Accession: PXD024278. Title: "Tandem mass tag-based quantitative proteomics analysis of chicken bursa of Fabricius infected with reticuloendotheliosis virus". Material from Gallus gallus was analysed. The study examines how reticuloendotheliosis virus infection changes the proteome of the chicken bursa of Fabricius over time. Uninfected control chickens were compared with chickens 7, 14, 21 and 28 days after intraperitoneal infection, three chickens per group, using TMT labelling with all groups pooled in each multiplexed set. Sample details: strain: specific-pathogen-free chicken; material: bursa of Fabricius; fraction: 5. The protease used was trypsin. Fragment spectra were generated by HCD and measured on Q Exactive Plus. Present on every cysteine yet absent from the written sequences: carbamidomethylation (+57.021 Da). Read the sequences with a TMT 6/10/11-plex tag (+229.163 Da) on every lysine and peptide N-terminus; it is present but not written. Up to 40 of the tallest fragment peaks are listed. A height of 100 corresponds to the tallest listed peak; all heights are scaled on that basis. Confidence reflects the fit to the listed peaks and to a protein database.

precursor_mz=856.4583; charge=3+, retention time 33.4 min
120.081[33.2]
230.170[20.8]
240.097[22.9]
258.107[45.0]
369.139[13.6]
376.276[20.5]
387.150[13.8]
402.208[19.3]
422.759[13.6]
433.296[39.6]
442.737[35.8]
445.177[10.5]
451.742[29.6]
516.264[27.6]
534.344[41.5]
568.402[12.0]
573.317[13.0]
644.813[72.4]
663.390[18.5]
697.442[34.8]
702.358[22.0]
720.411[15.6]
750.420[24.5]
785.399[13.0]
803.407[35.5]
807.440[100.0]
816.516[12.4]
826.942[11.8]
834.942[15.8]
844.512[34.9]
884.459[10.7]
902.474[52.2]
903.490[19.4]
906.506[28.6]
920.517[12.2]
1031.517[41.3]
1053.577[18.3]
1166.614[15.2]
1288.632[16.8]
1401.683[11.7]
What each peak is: y6 (807.440), b7 (902.474), internal EQ (258.107), y3 (534.344), b8 (1031.517), y2 (433.296), b6 (803.407), F immonium (120.081), y7 (906.506), y5 (750.420), internal EQ-H2O (240.097), b5 (702.358), intact tag (230.170), y1 (376.276), y4 (663.390), y8 (1053.577), b10 (1288.632), internal EQE (387.150), internal EQE-H2O (369.139), b6-H2O (785.399), b4 (573.317), b7-H2O (884.459)
Match: NSAAETVEQELLFVGSETGK
How sure: almost certain, 99%
PTMs: only the fixed ones; Formula: C106[13C]8H185N25[15N]2O39; Monoisotopic mass: 2566.3532 Da; Bond coverage: 14 of 19; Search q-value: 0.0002; Precursor neutral mass: 2566.353 Da; Order taken from the database: N1-A4, Q9-E10